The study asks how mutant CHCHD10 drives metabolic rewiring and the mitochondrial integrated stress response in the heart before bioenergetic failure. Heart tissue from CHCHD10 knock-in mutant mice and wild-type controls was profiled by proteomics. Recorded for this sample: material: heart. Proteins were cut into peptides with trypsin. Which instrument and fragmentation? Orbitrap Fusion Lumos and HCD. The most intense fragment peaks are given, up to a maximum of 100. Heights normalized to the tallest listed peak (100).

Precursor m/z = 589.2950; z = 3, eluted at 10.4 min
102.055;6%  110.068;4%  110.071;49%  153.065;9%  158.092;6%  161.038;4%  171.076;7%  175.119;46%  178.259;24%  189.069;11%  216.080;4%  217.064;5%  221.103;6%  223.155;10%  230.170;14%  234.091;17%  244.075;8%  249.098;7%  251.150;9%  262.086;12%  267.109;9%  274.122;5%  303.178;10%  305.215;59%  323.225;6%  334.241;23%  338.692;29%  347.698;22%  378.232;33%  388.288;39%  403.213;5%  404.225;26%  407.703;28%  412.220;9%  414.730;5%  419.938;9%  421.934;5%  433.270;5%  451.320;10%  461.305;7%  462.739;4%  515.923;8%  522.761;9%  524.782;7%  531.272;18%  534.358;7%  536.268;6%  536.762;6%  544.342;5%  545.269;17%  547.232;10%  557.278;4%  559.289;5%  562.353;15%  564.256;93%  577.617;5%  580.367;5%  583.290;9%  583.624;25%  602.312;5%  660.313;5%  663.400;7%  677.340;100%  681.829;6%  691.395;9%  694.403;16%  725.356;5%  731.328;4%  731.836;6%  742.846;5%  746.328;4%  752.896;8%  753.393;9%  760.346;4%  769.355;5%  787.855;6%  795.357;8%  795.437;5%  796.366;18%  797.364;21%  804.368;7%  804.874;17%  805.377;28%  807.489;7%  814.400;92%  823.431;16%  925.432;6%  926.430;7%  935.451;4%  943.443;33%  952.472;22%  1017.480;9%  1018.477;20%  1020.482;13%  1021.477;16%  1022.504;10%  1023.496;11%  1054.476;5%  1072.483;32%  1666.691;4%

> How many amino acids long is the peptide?
11 residues long.

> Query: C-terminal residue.
Arginine, i.e. R.

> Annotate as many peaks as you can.
175.12 y_1, 303.18 y_2, 404.23 y_3, 564.26 y_4, 677.34 y_5, 814.40 y_6, 407.70 y_6 2+, 943.44 y_7, 1072.48 y_8, 752.90 y_9 2+, 262.09 b_2, 347.70 b_3 2+, 823.43 b_4, 412.22 b_4 2+, 952.47 b_5, 545.27 b_6 2+, 681.83 b_8 2+, 158.09 y_1-NH3, 547.23 y_4-NH3, 274.12 y_4-NH3 2+, 660.31 y_5-NH3, 925.43 y_7-H2O, 1054.48 y_8-H2O, 244.08 b_2-H2O, 338.69 b_3-H2O 2+, 403.21 b_4-H2O 2+, 935.45 b_5-NH3, 536.27 b_6-H2O 2+, 234.09 a_2, 795.44 a_4, 583.29 precursor-H2O 3+, 223.16 HL-CO internal, 249.10 EH-H2O internal, 251.15 HL internal, 267.11 EH internal, 534.36 TK[+304.2071] internal, 544.34 K[+304.2071]E-H2O internal, 562.35 K[+304.2071]E internal, 663.40 TK[+304.2071]E internal, 691.40 K[+304.2071]EE internal, 102.06 imm. E, 110.07 imm. H, 305.22 cleaved tag, 753.39 y_9 2+ 13C

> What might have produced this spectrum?
1. C[+57.0215]TK[+304.2071]EEHLC[+57.0215]TQR (prob. 0.99)

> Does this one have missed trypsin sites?
1 skipped, after K3.